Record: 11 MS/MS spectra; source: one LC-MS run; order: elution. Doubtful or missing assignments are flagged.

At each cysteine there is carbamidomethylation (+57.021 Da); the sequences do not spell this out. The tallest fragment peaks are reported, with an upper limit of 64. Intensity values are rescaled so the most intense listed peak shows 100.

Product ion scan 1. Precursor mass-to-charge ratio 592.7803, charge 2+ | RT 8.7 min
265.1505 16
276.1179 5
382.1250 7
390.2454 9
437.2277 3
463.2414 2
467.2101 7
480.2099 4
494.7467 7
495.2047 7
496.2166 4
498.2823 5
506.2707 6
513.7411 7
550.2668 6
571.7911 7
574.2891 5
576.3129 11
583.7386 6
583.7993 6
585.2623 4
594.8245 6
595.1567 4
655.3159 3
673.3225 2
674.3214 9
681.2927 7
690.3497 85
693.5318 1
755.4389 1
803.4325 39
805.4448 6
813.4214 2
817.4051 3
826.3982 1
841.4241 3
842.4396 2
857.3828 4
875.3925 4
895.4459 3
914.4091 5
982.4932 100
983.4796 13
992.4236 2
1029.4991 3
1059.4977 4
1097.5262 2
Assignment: none found
Observed mass: 1183.546 Da

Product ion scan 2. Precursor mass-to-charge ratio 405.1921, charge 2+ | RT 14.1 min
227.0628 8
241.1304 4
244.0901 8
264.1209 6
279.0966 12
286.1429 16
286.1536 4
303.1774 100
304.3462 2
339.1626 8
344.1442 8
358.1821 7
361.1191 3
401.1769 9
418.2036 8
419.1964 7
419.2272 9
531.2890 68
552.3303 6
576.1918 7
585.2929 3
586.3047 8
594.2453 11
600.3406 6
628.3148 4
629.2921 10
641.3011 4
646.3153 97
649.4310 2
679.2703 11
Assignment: none found
Observed mass: 808.370 Da

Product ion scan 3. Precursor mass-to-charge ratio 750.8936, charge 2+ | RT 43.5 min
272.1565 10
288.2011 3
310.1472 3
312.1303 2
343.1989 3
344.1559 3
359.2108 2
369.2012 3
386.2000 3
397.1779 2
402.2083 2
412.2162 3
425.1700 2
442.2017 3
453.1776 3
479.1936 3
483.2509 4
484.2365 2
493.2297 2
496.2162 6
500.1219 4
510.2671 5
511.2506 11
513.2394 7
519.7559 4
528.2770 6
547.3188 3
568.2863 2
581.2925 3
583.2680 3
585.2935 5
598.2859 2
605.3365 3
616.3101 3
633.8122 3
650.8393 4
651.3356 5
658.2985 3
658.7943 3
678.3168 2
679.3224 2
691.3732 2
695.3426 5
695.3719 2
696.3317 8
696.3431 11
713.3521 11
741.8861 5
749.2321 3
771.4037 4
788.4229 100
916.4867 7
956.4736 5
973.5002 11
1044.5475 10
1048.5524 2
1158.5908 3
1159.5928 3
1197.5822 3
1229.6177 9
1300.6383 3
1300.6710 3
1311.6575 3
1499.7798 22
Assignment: no peptide assigned
Observed mass: 1499.773 Da

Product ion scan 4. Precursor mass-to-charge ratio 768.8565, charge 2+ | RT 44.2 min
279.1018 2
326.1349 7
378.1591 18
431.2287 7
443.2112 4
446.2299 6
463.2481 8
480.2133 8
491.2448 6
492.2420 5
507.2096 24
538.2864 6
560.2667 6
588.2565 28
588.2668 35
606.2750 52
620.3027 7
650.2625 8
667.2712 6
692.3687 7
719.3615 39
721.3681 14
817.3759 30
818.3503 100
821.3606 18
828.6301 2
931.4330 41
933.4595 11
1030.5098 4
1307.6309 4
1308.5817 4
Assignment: no confident match
Observed mass: 1535.698 Da

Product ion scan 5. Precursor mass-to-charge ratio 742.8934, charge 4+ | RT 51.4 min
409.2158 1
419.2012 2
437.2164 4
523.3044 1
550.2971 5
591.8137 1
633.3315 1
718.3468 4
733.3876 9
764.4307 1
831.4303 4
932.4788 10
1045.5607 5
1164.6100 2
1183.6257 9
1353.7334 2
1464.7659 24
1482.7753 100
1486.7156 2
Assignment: no confident match
Observed mass: 2967.544 Da

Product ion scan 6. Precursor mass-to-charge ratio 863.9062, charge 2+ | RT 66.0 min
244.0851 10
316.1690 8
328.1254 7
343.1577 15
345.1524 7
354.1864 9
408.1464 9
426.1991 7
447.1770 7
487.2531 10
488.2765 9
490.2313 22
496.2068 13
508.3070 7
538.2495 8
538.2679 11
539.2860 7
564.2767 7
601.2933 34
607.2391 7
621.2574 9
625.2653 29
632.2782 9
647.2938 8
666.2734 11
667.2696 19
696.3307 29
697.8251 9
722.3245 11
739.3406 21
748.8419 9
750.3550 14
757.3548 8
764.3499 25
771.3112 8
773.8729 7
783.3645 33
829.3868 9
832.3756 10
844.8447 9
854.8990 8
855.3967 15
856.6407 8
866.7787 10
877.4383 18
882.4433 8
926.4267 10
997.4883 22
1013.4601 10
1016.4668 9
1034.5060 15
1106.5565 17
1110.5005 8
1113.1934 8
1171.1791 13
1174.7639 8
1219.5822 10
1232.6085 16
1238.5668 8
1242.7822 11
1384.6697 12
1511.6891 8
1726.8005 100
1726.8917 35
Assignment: SGSYTFSTLSGTFTDR
Posterior probability: 90%
Observed mass: 1725.798 Da
Marked peaks:
538.2679 y4
696.3307 y6
783.3645 y7
997.4883 y9
496.2068 b5
739.3406 y13-18^2
625.2653 b6-18
926.4267 b9-18
1013.4601 b10-18
854.8990 parent-18^2
855.3967 parent-17^2
1726.8005 parent

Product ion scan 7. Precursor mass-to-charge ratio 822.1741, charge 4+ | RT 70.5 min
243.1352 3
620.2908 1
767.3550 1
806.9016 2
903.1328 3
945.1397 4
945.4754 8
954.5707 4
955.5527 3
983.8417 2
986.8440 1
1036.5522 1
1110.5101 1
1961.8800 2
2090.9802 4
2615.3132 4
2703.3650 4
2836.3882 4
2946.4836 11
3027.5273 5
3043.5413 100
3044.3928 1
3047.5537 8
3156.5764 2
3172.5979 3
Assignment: no peptide assigned
Observed mass: 3284.667 Da

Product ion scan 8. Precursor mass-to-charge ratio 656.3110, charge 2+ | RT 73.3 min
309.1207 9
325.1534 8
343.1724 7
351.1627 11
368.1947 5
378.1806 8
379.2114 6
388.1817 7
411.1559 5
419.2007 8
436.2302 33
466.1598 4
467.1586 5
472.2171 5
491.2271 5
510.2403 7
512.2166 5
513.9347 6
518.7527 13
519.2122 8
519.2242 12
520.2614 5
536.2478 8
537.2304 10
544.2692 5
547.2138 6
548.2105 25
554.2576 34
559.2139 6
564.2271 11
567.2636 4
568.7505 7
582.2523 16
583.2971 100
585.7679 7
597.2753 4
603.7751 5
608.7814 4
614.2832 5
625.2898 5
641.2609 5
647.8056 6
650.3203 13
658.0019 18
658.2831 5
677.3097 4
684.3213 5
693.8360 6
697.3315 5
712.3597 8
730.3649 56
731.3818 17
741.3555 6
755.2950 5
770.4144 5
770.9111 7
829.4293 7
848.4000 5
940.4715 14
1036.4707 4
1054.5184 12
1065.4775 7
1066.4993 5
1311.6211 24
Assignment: unknown
Observed mass: 1310.607 Da

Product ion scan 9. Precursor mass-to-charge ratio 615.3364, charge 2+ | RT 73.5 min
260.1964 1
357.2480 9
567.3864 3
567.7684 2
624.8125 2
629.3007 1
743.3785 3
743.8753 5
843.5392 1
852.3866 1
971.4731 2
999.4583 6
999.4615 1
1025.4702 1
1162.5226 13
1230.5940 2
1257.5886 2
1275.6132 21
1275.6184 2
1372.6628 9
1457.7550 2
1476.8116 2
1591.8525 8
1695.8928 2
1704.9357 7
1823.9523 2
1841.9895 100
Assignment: no reliable match
Observed mass: 1228.658 Da
Several fragments fit a peptide of similar m/z: HLDDRNTFYLPIPLK, charge 3, m/z 614.66; its peaks: y2 260.1964, y3 357.2480, y5 567.3864, y7 843.5392, b8 999.4615, b9 1162.5226, b10 1275.6132, b11 1372.6628, y12 1476.8116, y13 1591.8525, b14 1695.8928, y14 1704.9357

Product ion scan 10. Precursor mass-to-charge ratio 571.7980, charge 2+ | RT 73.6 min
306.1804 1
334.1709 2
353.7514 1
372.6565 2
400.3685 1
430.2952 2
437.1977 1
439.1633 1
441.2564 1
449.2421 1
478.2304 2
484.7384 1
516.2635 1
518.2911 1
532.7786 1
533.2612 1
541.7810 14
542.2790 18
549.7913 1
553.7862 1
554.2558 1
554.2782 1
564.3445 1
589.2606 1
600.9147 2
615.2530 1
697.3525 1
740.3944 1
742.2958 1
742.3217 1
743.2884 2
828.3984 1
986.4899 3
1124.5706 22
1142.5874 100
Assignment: unassigned
Observed mass: 1141.581 Da

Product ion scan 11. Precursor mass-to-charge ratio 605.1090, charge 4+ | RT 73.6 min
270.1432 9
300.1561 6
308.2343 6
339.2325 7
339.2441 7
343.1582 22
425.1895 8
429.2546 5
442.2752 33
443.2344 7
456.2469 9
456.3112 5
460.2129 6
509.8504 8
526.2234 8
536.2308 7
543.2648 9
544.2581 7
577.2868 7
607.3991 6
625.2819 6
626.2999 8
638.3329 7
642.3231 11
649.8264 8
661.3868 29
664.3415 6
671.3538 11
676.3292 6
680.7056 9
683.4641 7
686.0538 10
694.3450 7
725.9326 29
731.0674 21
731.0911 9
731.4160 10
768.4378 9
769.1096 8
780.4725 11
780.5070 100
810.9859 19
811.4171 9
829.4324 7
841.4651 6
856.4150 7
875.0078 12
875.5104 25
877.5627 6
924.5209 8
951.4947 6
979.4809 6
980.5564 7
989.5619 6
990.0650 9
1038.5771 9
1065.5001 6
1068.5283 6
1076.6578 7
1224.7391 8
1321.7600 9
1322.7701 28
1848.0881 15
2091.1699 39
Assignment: no confident match
Observed mass: 2416.407 Da
Several fragments fit a peptide of similar m/z: LIVNEVEAVKPMAELPKLPVAR, charge 4, m/z 604.85; its peaks: y4 442.2752, y7 780.5070, y12 1321.7600, y17 1848.0881, y19 2091.1699

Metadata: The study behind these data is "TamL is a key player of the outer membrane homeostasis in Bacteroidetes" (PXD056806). Biological source: Flavobacterium johnsoniae. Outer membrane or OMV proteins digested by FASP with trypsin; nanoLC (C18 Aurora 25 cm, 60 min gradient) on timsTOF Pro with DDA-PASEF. The sample: medium: CYE medium. Enzymatic digestion was performed using trypsin. Instrument: timsTOF Pro.